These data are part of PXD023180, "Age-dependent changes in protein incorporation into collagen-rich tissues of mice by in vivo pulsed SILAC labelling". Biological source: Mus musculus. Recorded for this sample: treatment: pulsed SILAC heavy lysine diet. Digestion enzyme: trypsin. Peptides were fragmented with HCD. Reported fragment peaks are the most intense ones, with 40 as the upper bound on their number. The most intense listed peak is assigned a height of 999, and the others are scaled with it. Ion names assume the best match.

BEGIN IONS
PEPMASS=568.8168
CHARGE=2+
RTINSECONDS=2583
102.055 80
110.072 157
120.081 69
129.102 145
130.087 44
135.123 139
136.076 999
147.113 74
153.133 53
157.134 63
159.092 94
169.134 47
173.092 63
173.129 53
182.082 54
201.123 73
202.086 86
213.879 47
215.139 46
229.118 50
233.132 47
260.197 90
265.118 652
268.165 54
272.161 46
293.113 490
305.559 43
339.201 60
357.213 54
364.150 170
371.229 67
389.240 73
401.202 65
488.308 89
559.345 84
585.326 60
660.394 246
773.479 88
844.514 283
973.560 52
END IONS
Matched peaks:
  102.055 immonium E
  129.102 y1-H2O
  130.087 y1-NH3
  136.076 immonium Y
  147.113 y1
  173.092 int(TA)
  201.123 int(VE-CO)
  215.139 int(IT)
  229.118 int(VE)
  260.197 y2
  265.118 a2
  272.161 int(TAV)
  293.113 b2
  357.213 int(AITA)
  364.150 b3
  371.229 y3-H2O
  389.240 y3
  401.202 int(TAVE)
  488.308 y4
  559.345 y5
  660.394 y6
  773.479 y7
  844.514 y8
  973.560 y9
Peptide call: YEAITAVELK (prob. 0.99)
PTMs: none; Calculated mass: 1135.6125 Da; Precursor mass error: +5.8 ppm; Share of listed intensity explained: 79%; Bond coverage: 9 of 9; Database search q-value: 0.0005; Protein match: Titin (Ttn, A2ASS6); Protein positions: 2016-2025; Observed mass: 1135.619 Da